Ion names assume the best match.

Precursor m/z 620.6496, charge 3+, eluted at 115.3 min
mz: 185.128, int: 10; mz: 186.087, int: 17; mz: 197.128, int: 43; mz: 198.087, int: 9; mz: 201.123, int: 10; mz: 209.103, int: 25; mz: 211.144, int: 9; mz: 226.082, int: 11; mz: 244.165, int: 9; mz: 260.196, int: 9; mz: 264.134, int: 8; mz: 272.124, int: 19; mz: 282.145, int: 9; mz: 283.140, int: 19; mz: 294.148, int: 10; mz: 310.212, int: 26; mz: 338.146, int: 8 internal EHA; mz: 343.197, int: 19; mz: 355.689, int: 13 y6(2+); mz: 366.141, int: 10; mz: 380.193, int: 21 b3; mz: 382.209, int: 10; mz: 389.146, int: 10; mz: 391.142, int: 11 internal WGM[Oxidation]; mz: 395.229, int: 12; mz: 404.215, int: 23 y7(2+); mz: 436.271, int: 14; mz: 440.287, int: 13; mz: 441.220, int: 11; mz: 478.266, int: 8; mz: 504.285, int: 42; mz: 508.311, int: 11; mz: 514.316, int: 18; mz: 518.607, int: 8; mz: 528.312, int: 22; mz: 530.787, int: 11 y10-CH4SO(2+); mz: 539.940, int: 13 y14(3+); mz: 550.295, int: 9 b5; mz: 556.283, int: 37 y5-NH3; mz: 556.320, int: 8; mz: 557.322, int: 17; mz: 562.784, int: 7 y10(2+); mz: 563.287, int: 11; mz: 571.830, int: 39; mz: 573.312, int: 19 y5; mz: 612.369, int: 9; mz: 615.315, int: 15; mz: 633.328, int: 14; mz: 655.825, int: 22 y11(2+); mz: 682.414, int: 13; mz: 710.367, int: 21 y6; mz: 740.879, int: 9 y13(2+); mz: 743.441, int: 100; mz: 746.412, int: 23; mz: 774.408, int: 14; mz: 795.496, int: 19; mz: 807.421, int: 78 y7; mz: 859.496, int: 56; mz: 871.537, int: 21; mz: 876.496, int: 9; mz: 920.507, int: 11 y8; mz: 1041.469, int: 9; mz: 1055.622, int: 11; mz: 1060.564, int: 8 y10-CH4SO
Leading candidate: IEHAVWGM[Oxidation]LPHNNLGR - high
Formula: C82H126N26O22S | Precursor mass error: +0.5 ppm | Backbone bonds with an ion: 8 of 15 | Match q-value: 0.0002 | Specificity: one end was not made by the enzyme

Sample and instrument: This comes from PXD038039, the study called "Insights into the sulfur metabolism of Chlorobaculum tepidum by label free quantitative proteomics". Biological source: Chlorobaculum tepidum TLS. Recorded for this sample: material: whole cell lysate; time: 40 hours post incubation. Protease for the digest: trypsin. Fragmentation technique: HCD.